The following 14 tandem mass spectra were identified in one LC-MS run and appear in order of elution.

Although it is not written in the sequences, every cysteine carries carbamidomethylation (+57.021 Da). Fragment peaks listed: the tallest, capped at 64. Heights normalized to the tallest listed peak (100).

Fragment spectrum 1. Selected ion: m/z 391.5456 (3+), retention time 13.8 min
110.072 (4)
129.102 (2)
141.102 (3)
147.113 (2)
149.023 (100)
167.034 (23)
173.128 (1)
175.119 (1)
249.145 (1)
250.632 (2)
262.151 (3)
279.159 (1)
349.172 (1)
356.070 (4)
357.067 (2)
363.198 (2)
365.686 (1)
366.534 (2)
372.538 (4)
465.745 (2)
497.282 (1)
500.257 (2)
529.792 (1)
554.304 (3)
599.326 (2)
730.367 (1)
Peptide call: K(+114.04)SLMVHTSR
Confidence: 90%
Other contenders: -
PTMs: a diglycine remnant of ubiquitin on K1
Calculated mass: 1171.6132 Da
Precursor neutral mass: 1171.615 Da
Peak identities: [(110.072, "imm(H)"), (175.119, "y1"), (250.632, "y4(2+)"), (262.151, "y2"), (363.198, "y3"), (365.686, "y6(2+)"), (465.745, "y8(2+)"), (500.257, "y4"), (599.326, "y5"), (730.367, "y6")]

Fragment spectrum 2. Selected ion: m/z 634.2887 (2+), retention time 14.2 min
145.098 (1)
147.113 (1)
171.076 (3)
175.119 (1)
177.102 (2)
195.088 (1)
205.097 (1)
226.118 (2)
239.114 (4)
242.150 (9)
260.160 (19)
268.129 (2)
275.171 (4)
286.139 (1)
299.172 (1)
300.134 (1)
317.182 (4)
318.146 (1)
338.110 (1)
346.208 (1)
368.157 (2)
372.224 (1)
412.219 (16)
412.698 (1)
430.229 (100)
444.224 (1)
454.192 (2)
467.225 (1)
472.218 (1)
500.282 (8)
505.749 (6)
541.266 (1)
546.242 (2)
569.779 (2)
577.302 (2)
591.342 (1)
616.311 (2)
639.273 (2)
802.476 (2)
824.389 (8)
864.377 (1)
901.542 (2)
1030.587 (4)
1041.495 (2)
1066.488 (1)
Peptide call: SNGGGAPTSNYSR
Confidence: 90%
Other contenders: -
PTMs: none
Calculated mass: 1266.5589 Da
Precursor neutral mass: 1266.563 Da
Peak identities: [(175.119, "y1"), (412.698, "y7(2+)"), (824.389, "y7"), (1066.488, "y11")]

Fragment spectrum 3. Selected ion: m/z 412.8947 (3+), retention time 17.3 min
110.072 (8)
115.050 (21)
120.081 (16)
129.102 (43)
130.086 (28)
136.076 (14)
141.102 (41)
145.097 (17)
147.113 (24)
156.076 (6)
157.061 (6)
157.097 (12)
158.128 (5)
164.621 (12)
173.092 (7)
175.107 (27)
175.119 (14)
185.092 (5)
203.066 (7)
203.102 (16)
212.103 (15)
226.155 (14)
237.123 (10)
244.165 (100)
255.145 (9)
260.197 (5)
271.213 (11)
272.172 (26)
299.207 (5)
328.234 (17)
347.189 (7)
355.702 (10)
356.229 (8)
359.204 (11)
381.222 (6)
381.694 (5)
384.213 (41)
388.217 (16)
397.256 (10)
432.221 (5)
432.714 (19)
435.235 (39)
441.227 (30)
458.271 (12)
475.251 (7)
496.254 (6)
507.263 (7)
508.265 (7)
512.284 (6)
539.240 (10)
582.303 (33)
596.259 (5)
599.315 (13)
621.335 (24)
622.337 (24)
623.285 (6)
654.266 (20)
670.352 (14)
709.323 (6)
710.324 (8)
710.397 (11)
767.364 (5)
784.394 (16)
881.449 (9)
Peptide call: K(+114.04)IPNASDHLK
Confidence: 99%
Other contenders: -
PTMs: a diglycine remnant of ubiquitin on K1
Calculated mass: 1235.6622 Da
Precursor neutral mass: 1235.662 Da
Peak identities: [(110.072, "imm(H)"), (129.102, "y1-H2O"), (130.086, "y1-NH3"), (147.113, "y1"), (260.197, "y2"), (328.234, "a2"), (356.229, "b2"), (397.256, "y3"), (432.221, "y8-H2O(2+)"), (432.714, "y8-NH3(2+)"), (441.227, "y8(2+)"), (512.284, "y4"), (599.315, "y5"), (621.335, "b5-NH3"), (670.352, "y6"), (767.364, "y7-NH3"), (784.394, "y7"), (881.449, "y8")]

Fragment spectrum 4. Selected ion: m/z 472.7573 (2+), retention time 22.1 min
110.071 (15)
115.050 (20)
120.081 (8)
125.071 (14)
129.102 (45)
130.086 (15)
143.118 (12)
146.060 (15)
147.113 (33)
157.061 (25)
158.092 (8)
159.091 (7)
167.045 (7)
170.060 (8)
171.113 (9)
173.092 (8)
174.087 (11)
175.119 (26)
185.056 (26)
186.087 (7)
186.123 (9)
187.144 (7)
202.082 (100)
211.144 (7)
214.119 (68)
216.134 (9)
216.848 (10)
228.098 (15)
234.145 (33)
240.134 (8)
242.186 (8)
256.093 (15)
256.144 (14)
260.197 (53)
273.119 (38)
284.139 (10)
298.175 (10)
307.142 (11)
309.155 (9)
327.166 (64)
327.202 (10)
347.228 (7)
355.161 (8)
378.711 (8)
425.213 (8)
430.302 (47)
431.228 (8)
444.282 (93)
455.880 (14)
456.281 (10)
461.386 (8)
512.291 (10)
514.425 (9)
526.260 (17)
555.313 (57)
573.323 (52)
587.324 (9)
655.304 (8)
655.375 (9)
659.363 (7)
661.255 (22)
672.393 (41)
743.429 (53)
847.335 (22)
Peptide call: SNAVEPLSK
Confidence: 99%
Other contenders: -
PTMs: none
Calculated mass: 943.4975 Da
Precursor neutral mass: 943.500 Da
Peak identities: [(129.102, "y1-H2O"), (130.086, "y1-NH3"), (143.118, "int. AV-CO"), (147.113, "y1"), (158.092, "int. NA-CO"), (171.113, "int. AV"), (174.087, "a2"), (185.056, "b2-NH3"), (186.087, "int. NA"), (202.082, "b2"), (211.144, "int. PL"), (216.134, "y2-H2O"), (234.145, "y2"), (256.093, "b3-NH3"), (273.119, "b3"), (298.175, "int. PLS"), (347.228, "y3"), (355.161, "b4-NH3"), (444.282, "y4"), (555.313, "y5-H2O"), (573.323, "y5"), (672.393, "y6"), (743.429, "y7")]

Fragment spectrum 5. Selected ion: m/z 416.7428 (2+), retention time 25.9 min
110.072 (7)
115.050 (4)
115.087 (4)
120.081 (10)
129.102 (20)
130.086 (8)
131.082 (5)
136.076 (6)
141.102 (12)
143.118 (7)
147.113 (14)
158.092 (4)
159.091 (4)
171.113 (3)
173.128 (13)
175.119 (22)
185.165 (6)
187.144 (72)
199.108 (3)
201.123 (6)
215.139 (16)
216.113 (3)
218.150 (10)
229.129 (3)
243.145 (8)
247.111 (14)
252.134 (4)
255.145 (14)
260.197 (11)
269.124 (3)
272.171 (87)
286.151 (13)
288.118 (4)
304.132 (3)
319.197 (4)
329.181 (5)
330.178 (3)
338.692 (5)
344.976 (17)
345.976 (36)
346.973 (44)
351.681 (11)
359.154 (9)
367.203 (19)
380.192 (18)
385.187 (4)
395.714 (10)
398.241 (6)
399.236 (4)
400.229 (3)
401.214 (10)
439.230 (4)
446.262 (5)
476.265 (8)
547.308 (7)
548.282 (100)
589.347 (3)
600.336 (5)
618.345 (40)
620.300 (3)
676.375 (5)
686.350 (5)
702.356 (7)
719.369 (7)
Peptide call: TLATGEIK
Confidence: 98%
Other contenders: -
PTMs: none
Calculated mass: 831.4702 Da
Precursor neutral mass: 831.471 Da
Peak identities: [(129.102, "y1-H2O"), (130.086, "y1-NH3"), (147.113, "y1"), (187.144, "a2"), (215.139, "b2"), (260.197, "y2"), (288.118, "int. TGE"), (359.154, "int. ATGE"), (446.262, "y4"), (547.308, "y5"), (600.336, "y6-H2O"), (618.345, "y6")]

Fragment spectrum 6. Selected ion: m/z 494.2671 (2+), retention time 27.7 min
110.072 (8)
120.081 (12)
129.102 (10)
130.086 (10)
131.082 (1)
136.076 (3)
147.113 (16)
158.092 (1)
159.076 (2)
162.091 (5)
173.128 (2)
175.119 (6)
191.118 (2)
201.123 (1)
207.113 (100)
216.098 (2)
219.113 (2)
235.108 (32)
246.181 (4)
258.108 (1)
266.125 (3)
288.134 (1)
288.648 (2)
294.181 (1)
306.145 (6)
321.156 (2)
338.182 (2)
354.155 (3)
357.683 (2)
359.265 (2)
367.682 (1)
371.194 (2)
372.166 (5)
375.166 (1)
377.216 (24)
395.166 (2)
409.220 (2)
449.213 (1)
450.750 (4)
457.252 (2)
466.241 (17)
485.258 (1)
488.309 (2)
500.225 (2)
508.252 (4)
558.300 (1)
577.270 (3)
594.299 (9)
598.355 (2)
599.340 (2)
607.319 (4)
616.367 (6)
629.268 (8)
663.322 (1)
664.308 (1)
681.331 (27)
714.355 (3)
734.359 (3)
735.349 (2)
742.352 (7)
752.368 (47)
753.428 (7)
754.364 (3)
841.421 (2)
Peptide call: SFHQELVK
Confidence: 99%
Other contenders: -
PTMs: none
Calculated mass: 986.5185 Da
Precursor neutral mass: 986.520 Da
Peak identities: [(110.072, "imm(H)"), (120.081, "imm(F)"), (129.102, "y1-H2O"), (130.086, "y1-NH3"), (147.113, "y1"), (207.113, "a2"), (235.108, "b2"), (246.181, "y2"), (258.108, "int. QE"), (266.125, "int. HQ"), (354.155, "b3-H2O"), (359.265, "y3"), (371.194, "int. QEL"), (372.166, "b3"), (377.216, "y6(2+)"), (395.166, "int. HQE"), (450.750, "y7(2+)"), (485.258, "parent-H2O(2+)"), (488.309, "y4"), (500.225, "b4"), (508.252, "int. HQEL"), (598.355, "y5-H2O"), (599.340, "y5-NH3"), (616.367, "y5"), (629.268, "b5"), (714.355, "a6"), (742.352, "b6"), (753.428, "y6"), (841.421, "b7")]

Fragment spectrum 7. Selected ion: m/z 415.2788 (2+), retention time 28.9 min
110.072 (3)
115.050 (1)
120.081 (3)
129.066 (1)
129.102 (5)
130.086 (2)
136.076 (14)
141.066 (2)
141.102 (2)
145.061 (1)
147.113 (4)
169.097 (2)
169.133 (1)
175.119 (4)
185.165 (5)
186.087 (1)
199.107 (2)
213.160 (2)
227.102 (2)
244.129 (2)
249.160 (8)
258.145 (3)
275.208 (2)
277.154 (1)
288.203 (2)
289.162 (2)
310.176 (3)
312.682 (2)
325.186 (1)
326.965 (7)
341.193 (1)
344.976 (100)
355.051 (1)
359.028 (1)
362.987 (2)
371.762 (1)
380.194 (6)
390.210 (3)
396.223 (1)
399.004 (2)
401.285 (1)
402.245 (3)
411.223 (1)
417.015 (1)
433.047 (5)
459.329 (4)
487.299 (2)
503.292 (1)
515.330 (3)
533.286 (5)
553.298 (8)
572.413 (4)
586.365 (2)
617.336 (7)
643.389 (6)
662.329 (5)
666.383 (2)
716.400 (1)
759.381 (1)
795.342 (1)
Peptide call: SGLIAIKK
Confidence: 90%
Other contenders: -
PTMs: none
Calculated mass: 828.5433 Da
Precursor neutral mass: 828.543 Da
Peak identities: [(129.102, "y1-H2O"), (130.086, "y1-NH3"), (145.061, "b2"), (147.113, "y1"), (258.145, "b3"), (275.208, "y2"), (371.762, "y7(2+)"), (459.329, "y4"), (572.413, "y5")]
Probably co-isolated: APEMLGGR [z=2] - b2 169.097, y1 175.119, y3 289.162, y4 402.245, y5 533.286, y6 662.329, y7 759.381

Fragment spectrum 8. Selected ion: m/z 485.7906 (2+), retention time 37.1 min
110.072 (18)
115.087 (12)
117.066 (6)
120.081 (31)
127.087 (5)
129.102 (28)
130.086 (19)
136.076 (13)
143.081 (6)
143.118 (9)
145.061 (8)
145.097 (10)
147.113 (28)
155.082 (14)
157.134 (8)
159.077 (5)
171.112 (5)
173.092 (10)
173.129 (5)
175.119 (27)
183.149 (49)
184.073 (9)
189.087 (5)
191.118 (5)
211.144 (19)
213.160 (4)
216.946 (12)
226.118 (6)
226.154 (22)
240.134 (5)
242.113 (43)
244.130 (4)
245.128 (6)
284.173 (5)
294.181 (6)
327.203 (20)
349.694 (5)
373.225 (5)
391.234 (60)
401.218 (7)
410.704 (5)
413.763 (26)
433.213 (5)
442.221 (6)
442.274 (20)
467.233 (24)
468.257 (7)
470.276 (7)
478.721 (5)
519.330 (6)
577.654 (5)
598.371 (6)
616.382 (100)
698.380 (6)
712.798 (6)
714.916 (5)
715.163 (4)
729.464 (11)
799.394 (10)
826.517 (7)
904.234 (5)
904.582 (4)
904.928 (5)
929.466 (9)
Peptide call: SGPLPKPFK
Confidence: 99%
Other contenders: -
PTMs: none
Calculated mass: 969.5648 Da
Precursor neutral mass: 969.567 Da
Peak identities: [(117.066, "a2"), (120.081, "imm(F)"), (127.087, "int. GP-CO"), (129.102, "y1-H2O"), (130.086, "y1-NH3"), (145.061, "b2"), (147.113, "y1"), (155.082, "int. GP"), (183.149, "int. PL-CO"), (211.144, "int. PL"), (226.154, "int. PK"), (242.113, "b3"), (245.128, "int. PF"), (294.181, "y2"), (373.225, "y3-H2O"), (391.234, "y3"), (413.763, "y7(2+)"), (442.274, "y8(2+)"), (470.276, "int. PKPF"), (519.330, "y4"), (616.382, "y5"), (729.464, "y6"), (826.517, "y7")]

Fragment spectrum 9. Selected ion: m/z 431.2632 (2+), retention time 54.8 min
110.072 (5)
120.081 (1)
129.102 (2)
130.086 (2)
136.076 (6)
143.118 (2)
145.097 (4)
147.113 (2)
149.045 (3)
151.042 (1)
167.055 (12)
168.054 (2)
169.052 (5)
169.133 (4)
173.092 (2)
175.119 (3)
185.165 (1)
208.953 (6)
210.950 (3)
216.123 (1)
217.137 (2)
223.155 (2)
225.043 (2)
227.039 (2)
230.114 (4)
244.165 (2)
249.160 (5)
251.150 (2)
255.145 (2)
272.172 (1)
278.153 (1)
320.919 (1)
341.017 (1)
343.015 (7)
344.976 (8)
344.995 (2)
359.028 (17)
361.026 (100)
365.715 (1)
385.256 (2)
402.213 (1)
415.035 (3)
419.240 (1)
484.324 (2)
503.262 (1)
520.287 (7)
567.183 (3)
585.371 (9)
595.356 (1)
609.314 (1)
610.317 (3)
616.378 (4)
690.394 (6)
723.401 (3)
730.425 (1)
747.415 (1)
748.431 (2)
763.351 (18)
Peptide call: LYTVIPR
Confidence: 90%
Other contenders: -
PTMs: none
Calculated mass: 860.5120 Da
Precursor neutral mass: 860.512 Da
Peak identities: [(136.076, "imm(Y)"), (175.119, "y1"), (249.160, "a2"), (255.145, "y2-NH3"), (272.172, "y2"), (365.715, "y6-H2O(2+)"), (385.256, "y3"), (484.324, "y4"), (585.371, "y5"), (730.425, "y6-H2O"), (748.431, "y6")]

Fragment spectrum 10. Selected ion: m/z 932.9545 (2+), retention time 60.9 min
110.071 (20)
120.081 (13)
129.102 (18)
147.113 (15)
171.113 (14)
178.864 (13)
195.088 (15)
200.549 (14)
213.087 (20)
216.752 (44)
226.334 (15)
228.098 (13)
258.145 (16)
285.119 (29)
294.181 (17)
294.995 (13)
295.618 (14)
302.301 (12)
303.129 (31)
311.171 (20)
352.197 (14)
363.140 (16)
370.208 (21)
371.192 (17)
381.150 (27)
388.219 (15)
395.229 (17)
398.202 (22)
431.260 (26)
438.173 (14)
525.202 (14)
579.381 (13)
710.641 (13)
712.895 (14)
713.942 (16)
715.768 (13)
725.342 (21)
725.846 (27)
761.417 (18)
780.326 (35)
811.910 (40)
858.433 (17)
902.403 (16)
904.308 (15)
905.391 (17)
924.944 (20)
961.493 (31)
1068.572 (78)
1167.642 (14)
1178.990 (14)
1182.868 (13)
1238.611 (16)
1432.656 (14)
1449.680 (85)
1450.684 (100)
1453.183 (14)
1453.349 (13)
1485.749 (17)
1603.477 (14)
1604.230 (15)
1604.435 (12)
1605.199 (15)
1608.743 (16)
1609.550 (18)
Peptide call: LGSSAPDFEAETTQGNIK
Confidence: 90%
Other contenders: -
PTMs: none
Calculated mass: 1863.8850 Da
Precursor neutral mass: 1863.894 Da
Peak identities: [(120.081, "imm(F)"), (129.102, "y1-H2O"), (147.113, "y1"), (171.113, "b2"), (258.145, "b3"), (303.129, "int. GSSA"), (398.202, "b5-H2O"), (431.260, "y4"), (725.342, "y13(2+)"), (725.846, "y13(2+) isotope"), (761.417, "y7"), (961.493, "y9"), (1432.656, "y13-NH3"), (1449.680, "y13"), (1450.684, "y13 isotope")]

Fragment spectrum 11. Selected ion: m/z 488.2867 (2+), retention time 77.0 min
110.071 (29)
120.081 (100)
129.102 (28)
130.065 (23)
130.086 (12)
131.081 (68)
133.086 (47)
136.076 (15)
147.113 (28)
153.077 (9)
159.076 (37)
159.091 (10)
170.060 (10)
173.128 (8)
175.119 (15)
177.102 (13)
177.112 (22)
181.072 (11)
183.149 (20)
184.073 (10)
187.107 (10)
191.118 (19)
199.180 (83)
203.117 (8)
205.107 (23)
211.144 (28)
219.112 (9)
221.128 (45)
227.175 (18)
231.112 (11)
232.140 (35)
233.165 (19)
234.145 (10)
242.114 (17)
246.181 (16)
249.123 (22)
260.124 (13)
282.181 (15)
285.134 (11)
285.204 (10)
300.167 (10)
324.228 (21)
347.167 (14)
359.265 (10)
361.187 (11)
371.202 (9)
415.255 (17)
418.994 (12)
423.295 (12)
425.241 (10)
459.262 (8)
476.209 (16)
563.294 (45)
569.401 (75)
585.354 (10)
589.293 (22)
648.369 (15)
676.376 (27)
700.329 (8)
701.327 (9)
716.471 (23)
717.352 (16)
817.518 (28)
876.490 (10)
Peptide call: VSLIGFPSR
Confidence: 98%
Other contenders: -
PTMs: none
Calculated mass: 974.5549 Da
Precursor neutral mass: 974.559 Da
Peak identities: [(120.081, "imm(F)"), (175.119, "y1"), (187.107, "b2"), (282.181, "b3-H2O"), (563.294, "y5"), (676.376, "y6"), (876.490, "y8")]

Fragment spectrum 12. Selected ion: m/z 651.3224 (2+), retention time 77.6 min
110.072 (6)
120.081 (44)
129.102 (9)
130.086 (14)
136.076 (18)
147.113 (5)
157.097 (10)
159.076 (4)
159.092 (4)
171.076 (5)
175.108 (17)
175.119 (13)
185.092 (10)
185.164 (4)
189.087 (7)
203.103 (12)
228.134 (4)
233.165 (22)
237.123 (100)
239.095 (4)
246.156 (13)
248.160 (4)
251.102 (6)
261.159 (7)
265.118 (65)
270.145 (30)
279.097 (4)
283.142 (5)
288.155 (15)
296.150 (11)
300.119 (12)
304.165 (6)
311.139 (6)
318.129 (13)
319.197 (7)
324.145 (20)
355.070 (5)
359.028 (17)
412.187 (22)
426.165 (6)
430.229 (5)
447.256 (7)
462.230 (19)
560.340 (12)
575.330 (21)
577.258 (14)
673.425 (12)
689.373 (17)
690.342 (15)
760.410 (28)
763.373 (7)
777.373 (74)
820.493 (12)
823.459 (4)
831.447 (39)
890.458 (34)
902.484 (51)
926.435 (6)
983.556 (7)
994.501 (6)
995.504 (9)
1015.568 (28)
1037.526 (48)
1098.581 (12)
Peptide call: TYFISLDSEAR
Confidence: 99%
Other contenders: -
PTMs: none
Calculated mass: 1300.6299 Da
Precursor neutral mass: 1300.630 Da
Peak identities: [(120.081, "imm(F)"), (136.076, "imm(Y)"), (175.119, "y1"), (233.165, "int. FI-CO"), (237.123, "a2"), (246.156, "y2"), (261.159, "int. FI"), (265.118, "b2"), (283.142, "int. YF-CO"), (311.139, "int. YF"), (412.187, "b3"), (462.230, "y4"), (577.258, "y5"), (690.342, "y6"), (777.373, "y7"), (890.458, "y8"), (1037.526, "y9")]
Probably co-isolated: TTDYFIIQATK [z=2] - y1 147.113, b2 203.103, y2 248.160, b3 318.129, y3 319.197, y4 447.256, y5 560.340, y6 673.425, y7 820.493, y8 983.556, y9 1098.581

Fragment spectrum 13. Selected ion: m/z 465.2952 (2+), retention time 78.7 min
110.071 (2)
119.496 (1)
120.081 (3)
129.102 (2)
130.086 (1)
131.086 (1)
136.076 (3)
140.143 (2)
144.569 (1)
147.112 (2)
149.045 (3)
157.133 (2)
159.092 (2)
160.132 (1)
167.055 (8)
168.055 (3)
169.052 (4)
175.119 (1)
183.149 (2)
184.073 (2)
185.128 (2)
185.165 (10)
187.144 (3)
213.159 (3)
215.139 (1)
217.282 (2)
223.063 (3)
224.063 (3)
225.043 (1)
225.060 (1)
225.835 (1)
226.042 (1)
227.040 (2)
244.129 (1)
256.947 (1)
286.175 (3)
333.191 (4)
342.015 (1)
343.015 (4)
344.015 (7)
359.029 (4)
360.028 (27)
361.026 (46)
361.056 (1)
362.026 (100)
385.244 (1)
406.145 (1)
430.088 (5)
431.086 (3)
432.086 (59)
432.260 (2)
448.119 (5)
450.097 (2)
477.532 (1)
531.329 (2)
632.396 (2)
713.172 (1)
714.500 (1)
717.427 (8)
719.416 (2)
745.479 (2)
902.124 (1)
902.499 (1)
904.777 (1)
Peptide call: VLSVVVWK
Confidence: 90%
Other contenders: -
PTMs: none
Calculated mass: 928.5746 Da
Precursor neutral mass: 928.576 Da
Peak identities: [(129.102, "y1-H2O"), (130.086, "y1-NH3"), (147.112, "y1"), (159.092, "imm(W)"), (185.165, "a2"), (213.159, "b2"), (333.191, "y2"), (432.260, "y3"), (531.329, "y4"), (717.427, "y6")]

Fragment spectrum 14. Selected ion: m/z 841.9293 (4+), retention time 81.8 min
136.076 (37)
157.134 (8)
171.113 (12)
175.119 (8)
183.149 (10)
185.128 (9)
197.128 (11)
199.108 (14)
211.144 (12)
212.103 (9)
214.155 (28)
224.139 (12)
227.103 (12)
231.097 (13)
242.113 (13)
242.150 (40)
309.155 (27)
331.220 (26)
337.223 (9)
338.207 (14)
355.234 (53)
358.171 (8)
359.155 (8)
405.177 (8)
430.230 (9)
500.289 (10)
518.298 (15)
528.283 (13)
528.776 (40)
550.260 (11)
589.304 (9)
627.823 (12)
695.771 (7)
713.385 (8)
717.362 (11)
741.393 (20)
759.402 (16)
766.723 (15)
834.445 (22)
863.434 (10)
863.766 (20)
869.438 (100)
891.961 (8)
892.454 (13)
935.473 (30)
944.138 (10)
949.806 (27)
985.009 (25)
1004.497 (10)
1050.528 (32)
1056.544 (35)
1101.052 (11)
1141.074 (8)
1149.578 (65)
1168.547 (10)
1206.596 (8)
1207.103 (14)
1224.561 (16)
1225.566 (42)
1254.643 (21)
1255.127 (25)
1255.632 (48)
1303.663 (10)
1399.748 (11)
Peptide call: QLIYPGSPPNPTMVSDLEK(+114.04)QPPTNTVDRR
Confidence: 99%
Other contenders: -
PTMs: a diglycine remnant of ubiquitin on K19
Calculated mass: 3363.6881 Da
Precursor neutral mass: 3363.688 Da
Peak identities: [(136.076, "imm(Y)"), (171.113, "int. PT-CO"), (175.119, "y1"), (199.108, "int. PT"), (212.103, "int. PN"), (214.155, "a2"), (224.139, "b2-H2O"), (242.113, "int. PGS"), (242.150, "b2"), (309.155, "int. PPN"), (331.220, "y2"), (337.223, "b3-H2O"), (338.207, "b3-NH3"), (355.234, "b3"), (405.177, "int. YPGS"), (500.289, "b4-H2O"), (518.298, "b4"), (528.283, "y9(2+)"), (550.260, "int. PGSPPN"), (713.385, "y11(2+)"), (741.393, "b7-H2O"), (759.402, "b7"), (766.723, "y19(3+)"), (834.445, "y13(2+)"), (869.438, "y22(3+)"), (891.961, "y14(2+)"), (935.473, "y15(2+)"), (949.806, "y25(3+)"), (985.009, "y16(2+)"), (1050.528, "y17(2+)"), (1101.052, "y18(2+)"), (1141.074, "y19-NH3(2+)"), (1149.578, "y19(2+)"), (1206.596, "y20(2+)"), (1207.103, "y20(2+) isotope"), (1255.127, "y21(2+)"), (1255.632, "y21(2+) isotope"), (1303.663, "y22(2+)")]

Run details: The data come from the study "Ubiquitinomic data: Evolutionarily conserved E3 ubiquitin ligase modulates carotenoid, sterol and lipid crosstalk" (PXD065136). The biological source of the sample is Phaffia rhodozyma. Sample details: strain: CBS 6938; genotype: wild type; material: cells; time: 12 h culture; extract: K-ε-GG ubiquitin remnant peptide enrichment. The peptides come from proteins digested with trypsin. Measured on Q Exactive HF-X (HCD).